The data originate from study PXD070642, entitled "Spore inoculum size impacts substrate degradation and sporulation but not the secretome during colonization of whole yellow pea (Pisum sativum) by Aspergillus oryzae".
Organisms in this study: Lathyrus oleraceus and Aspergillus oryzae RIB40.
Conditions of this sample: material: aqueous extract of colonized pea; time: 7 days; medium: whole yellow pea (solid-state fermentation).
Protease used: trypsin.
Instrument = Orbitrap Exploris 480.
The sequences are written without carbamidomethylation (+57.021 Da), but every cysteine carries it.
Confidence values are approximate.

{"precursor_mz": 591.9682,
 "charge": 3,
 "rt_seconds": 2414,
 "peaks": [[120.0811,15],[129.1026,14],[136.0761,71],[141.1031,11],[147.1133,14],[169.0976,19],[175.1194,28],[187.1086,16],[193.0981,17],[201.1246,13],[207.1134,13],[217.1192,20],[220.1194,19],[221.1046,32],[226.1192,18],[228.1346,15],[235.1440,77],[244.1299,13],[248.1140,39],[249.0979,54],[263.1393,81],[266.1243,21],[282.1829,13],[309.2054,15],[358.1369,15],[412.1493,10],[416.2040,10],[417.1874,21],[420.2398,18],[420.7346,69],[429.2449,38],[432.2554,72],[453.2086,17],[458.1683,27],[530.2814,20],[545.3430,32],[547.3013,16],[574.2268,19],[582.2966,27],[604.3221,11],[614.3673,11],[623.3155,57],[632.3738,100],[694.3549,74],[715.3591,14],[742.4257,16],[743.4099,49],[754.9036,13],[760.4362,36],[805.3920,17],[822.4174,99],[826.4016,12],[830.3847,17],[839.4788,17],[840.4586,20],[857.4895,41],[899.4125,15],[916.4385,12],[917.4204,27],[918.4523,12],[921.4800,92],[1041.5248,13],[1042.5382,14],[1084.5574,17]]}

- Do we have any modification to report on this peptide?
  Yes, it carries cyclisation to pyroglutamate on the N-terminus.

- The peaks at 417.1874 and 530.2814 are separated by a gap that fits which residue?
  Gap 113.0940: leucine or isoleucine (L/I), residue mass 113.0841.

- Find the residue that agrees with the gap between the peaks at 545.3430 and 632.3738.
  A residue mass of 87.0320, that of serine (S), matches the observed gap of 87.0308.

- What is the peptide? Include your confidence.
  (-17.03)-QHPALGQDSPQSLGSLR
Probability correct: 99%

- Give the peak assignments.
  - y1 +R, 175.1194
- y4 +GSL, 432.2554
- y5 +L, 545.3430
- y6 +S, 632.3738
- y7 +Q, 760.4362
- y8 +P, 857.4895
- y8(2+), 429.2449
- b2 +(-17.03)-QH, 249.0979
- b4 +PA, 417.1874
- b5 +L, 530.2814
- b7 +GQ, 715.3591
- b8 +D, 830.3847
- b9 +S, 917.4204
- y6-H2O, 614.3673
- y7-H2O, 742.4257
- y7-NH3, 743.4099
- y8-H2O, 839.4788
- y8-NH3, 840.4586
- y8-H2O(2+), 420.2398
- y8-NH3(2+), 420.7346
- y10-H2O, 1041.5248
- y15-NH3(2+), 754.9036
- b9-H2O, 899.4125
- a2, 221.1046
- internal PA-CO, 141.1031
- internal PA, 169.0976
- internal SL, 201.1246
- internal PQ, 226.1192
- internal PAL, 282.1829
Further peaks fit a co-eluting peptide: VYVQAGIYDR [z=2] - b2 263.1393, y3 453.2086, y5 623.3155, y6 694.3549, y7 822.4174, y8 921.4800